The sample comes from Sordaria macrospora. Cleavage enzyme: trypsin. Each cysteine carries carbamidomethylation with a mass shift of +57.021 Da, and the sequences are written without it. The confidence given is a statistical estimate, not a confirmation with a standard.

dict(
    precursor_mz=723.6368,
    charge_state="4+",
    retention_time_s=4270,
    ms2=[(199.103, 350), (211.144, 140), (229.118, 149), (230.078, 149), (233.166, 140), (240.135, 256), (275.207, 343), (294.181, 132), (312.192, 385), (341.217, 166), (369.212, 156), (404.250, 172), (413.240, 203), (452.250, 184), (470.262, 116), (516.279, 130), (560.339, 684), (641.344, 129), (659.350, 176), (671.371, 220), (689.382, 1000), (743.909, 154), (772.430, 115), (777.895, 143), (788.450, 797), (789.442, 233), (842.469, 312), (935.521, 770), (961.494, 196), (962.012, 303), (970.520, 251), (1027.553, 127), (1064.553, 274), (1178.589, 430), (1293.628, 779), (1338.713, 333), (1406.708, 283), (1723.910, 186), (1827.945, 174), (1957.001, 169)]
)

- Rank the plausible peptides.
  {"TPITGPFKQPTGLFIN[Deamidated]NEFVEGVEKK": "85%", "TPITGPFKQPTGLFINN[Deamidated]EFVEGVEKK": "15%"}

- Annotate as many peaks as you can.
  275.207 [y2], 404.250 [y3], 560.339 [y5], 689.382 [y6], 788.450 [y7], 935.521 [y8], 1064.553 [y9], 1178.589 [y10], 1293.628 [y11], 1406.708 [y12], 1723.910 [y15], 961.494 [y17++], 641.344 [y17+++], 312.192 [b3], 413.240 [b4], 470.262 [b5], 842.469 [b8], 970.520 [b9], 1827.945 [b17], 1957.001 [b18], 671.371 [y6-H2O], 1338.713 [y24-NH3++], 294.181 [b3-H2O], 452.250 [b5-H2O], 211.144 [int(PI)], 229.118 [int(IN[Deamidated])], 230.078 [int(N[Deamidated]N)], 369.212 [int(PITG)], 516.279 [int(PTGLF)]

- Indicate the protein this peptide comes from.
  Aldehyde dehydrogenase (SMACR_08869, A0A8S8ZEQ2), residues 11 to 36.

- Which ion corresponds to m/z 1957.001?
  At m/z 1957.001: b18, corresponding to the first 18 residues (TPITGPFKQPTGLFINNE), charge 1+.

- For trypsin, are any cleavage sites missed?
  Missed after K8 and K25; count 2.

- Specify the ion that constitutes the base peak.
  You are looking at y6 at m/z 689.382, which corresponds to the last 6 residues (EGVEKK), charge 1+.